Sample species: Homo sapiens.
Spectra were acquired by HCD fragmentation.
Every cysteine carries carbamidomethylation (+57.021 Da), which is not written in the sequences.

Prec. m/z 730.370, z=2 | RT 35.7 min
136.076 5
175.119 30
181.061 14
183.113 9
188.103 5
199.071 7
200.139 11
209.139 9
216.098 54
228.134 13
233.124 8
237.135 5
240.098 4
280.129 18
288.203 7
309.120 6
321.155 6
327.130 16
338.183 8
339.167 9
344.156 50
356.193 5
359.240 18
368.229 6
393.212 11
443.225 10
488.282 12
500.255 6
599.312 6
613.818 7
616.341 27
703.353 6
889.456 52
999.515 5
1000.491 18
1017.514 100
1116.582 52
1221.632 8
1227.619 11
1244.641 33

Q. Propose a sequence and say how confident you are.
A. SQQVQCIQEALR
Confidence: 99%

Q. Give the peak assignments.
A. 1017.514 (y8), 216.098 (b2), 889.456 (y7), 1116.582 (y9), 344.156 (b3), 1244.641 (y10), 175.119 (y1), 616.341 (y5), 359.240 (y3), 1000.491 (y8-NH3), 327.130 (b3-NH3), 228.134 (int QV), 488.282 (y4), 1227.619 (y10-NH3), 200.139 (int QV-CO), 443.225 (b4), 288.203 (y2), 199.071 (b2-NH3), 613.818 (y10-H2O(2+)), 500.255 (y8-H2O(2+)), 599.312 (y5-NH3), 356.193 (int QQV), 188.103 (a2)

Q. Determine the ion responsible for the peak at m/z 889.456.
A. What appears at m/z 889.456 is y7, namely the last 7 residues (CIQEALR), charge 1+.

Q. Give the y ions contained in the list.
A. y1, y2, y3, y4, y5, y7, y8, y9 and y10.